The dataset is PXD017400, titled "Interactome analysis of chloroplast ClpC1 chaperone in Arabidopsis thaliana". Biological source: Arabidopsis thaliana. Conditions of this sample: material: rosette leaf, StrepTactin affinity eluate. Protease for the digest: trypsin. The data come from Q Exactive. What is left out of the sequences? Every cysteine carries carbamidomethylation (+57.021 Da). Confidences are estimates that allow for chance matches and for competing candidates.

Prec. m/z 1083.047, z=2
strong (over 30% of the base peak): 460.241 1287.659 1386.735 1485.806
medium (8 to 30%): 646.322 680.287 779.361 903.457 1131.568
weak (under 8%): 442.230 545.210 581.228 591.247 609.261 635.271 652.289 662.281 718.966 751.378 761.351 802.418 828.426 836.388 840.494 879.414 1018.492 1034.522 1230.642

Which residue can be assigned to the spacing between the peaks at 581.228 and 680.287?
Difference 99.059, in line with valine (V) (residue mass 99.068).

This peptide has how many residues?
Peptide length = 21 residues.

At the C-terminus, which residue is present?
The residue is lysine (K).

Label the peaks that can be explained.
1287.659 (y12); 1386.735 (y13); 1485.806 (y14); 460.241 (y4); 1131.568 (y10); 646.322 (y5); 680.287 (b7); 779.361 (b8); 903.457 (y8); 761.351 (b8-H2O); 1230.642 (y11); 662.281 (b7-H2O); 581.228 (b6); 1034.522 (b11); 1018.492 (y9); 802.418 (y7); 442.230 (y4-H2O)

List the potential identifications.
AGSYSDVVVGVLDTGVWPESK
Confidence: very strong

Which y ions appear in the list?
y4, y5, y7, y8, y9, y10, y11, y12, y13 and y14.

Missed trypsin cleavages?
None were missed.

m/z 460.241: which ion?
m/z 460.241 is y4: the last 4 residues (PESK), charge 1+.

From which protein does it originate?
Subtilisin-like protease SBT1.7 (SBT1.7, O65351), residues 127 to 147 (other genes whose proteins hold it: 3).